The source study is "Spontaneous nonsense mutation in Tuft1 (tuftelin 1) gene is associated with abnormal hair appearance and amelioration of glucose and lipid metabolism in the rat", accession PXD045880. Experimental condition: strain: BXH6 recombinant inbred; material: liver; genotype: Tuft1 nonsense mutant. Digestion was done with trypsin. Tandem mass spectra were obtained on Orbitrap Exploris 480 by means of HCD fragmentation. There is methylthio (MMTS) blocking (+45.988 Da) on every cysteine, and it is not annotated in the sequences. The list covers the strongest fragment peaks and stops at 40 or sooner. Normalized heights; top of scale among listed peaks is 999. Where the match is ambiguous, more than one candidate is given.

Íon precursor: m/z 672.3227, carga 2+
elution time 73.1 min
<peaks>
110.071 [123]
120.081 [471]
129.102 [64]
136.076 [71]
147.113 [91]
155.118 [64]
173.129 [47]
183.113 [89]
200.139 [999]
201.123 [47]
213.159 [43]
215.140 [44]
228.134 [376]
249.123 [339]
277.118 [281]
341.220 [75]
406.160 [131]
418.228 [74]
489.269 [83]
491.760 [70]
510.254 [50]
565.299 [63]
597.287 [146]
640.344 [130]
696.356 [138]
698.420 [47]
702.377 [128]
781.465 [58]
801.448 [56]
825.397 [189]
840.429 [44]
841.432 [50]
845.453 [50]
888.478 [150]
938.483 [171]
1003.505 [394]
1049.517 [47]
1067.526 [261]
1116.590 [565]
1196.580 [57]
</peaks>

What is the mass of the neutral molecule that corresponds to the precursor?
It comes to 1342.631 Da, via (m/z − 1.00728) × 2.

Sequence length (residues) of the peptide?
Number of residues: 11.

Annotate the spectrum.
  147.113 y1 +K
  510.254 y4 +SFE
  597.287 y5 +S
  696.356 y6 +V
  825.397 y7 +E
  938.483 y8 +L
  1067.526 y9 +E
  277.118 b2 +FE
  406.160 b3 +E
  129.102 y1-H2O
  1049.517 y9-H2O
  249.123 a2
  120.081 Imm-F

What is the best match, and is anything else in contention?
FEELEVSSFEK
Confidence: 99%
Looks chimeric with: NILDSVNVAAAEK (2+), giving b2 228.134, b3 341.220, y4 418.228, y5 489.269, y7 702.377, y8 801.448, y9 888.478, y10 1003.505, y11 1116.590